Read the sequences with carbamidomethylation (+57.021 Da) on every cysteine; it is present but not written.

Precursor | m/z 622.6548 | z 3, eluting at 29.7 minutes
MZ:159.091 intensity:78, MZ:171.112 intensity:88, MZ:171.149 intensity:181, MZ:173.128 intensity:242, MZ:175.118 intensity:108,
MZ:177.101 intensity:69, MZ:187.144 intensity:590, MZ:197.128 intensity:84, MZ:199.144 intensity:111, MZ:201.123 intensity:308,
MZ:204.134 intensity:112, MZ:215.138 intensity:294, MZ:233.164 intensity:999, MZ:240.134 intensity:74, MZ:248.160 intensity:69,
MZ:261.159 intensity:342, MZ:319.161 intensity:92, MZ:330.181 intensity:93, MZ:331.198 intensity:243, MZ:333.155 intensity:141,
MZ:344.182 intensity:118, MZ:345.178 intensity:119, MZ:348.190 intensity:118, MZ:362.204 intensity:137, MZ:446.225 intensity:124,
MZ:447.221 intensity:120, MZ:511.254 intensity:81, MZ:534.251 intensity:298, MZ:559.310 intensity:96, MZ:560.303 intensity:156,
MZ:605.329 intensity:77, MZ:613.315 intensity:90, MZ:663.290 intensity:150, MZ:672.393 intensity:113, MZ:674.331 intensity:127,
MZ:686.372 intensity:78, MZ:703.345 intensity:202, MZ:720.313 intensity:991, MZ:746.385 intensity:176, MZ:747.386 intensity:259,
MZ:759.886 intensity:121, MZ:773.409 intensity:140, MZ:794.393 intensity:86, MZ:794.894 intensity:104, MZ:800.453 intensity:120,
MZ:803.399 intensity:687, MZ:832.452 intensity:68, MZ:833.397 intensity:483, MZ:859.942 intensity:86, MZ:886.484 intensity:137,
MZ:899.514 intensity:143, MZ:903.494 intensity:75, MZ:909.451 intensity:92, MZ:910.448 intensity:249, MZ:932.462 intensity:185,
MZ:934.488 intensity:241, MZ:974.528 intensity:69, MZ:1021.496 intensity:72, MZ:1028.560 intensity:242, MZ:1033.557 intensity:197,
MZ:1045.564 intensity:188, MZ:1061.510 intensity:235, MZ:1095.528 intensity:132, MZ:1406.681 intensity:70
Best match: FLSLTDKEVLGEGDNTK
Estimated confidence: 99%
Close rivals: none
Mods: none; Monoisotopic mass: 1864.9418 Da; Share of listed intensity explained: 62%; From protein: Endoplasmin homolog (LOC104238754, A0A1U7XYB7); Location: 121-137
What each peak is:
MZ:159.091 intensity:78 assignment:?, MZ:171.112 intensity:88 assignment:internal LG, MZ:171.149 intensity:181 assignment:?, MZ:173.128 intensity:242 assignment:internal LS-CO, MZ:175.118 intensity:108 assignment:?,
MZ:177.101 intensity:69 assignment:?, MZ:187.144 intensity:590 assignment:internal LT-CO, MZ:197.128 intensity:84 assignment:internal LT-H2O, MZ:199.144 intensity:111 assignment:?, MZ:201.123 intensity:308 assignment:internal LS,
MZ:204.134 intensity:112 assignment:?, MZ:215.138 intensity:294 assignment:internal LT, MZ:233.164 intensity:999 assignment:a2+, MZ:240.134 intensity:74 assignment:?, MZ:248.160 intensity:69 assignment:y2+,
MZ:261.159 intensity:342 assignment:b2+, MZ:319.161 intensity:92 assignment:?, MZ:330.181 intensity:93 assignment:b3-H2O+, MZ:331.198 intensity:243 assignment:?, MZ:333.155 intensity:141 assignment:?,
MZ:344.182 intensity:118 assignment:?, MZ:345.178 intensity:119 assignment:y3-NH3+, MZ:348.190 intensity:118 assignment:b3+, MZ:362.204 intensity:137 assignment:y3+, MZ:446.225 intensity:124 assignment:?,
MZ:447.221 intensity:120 assignment:?, MZ:511.254 intensity:81 assignment:?, MZ:534.251 intensity:298 assignment:y5+, MZ:559.310 intensity:96 assignment:?, MZ:560.303 intensity:156 assignment:?,
MZ:605.329 intensity:77 assignment:?, MZ:613.315 intensity:90 assignment:?, MZ:663.290 intensity:150 assignment:y6+, MZ:672.393 intensity:113 assignment:?, MZ:674.331 intensity:127 assignment:?,
MZ:686.372 intensity:78 assignment:?, MZ:703.345 intensity:202 assignment:y13++, MZ:720.313 intensity:991 assignment:y7+, MZ:746.385 intensity:176 assignment:?, MZ:747.386 intensity:259 assignment:?,
MZ:759.886 intensity:121 assignment:y14++, MZ:773.409 intensity:140 assignment:?, MZ:794.393 intensity:86 assignment:y15-H2O++, MZ:794.894 intensity:104 assignment:y15-NH3++, MZ:800.453 intensity:120 assignment:?,
MZ:803.399 intensity:687 assignment:y15++, MZ:832.452 intensity:68 assignment:?, MZ:833.397 intensity:483 assignment:y8+, MZ:859.942 intensity:86 assignment:y16++, MZ:886.484 intensity:137 assignment:?,
MZ:899.514 intensity:143 assignment:?, MZ:903.494 intensity:75 assignment:?, MZ:909.451 intensity:92 assignment:?, MZ:910.448 intensity:249 assignment:?, MZ:932.462 intensity:185 assignment:y9+,
MZ:934.488 intensity:241 assignment:b8+, MZ:974.528 intensity:69 assignment:?, MZ:1021.496 intensity:72 assignment:?, MZ:1028.560 intensity:242 assignment:?, MZ:1033.557 intensity:197 assignment:b9+,
MZ:1045.564 intensity:188 assignment:?, MZ:1061.510 intensity:235 assignment:y10+, MZ:1095.528 intensity:132 assignment:?, MZ:1406.681 intensity:70 assignment:?
Probable co-eluting peptide: FGQYWIQDGK/2 at m/z 621.30, with y2+ 204.134, y3+ 319.161, b3+ 333.155, y4+ 447.221, y5+ 560.303, y6+ 746.385, y7+ 909.451

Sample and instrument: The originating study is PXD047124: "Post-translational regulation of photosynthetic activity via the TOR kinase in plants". The sample analysed here came from Nicotiana benthamiana. Sample details: material: leaf; treatment: biotin labelling; time: 30 min; extract: streptavidin enrichment of biotinylated proteins. For digestion, trypsin was used. Recorded with HCD fragmentation (instrument: Q Exactive).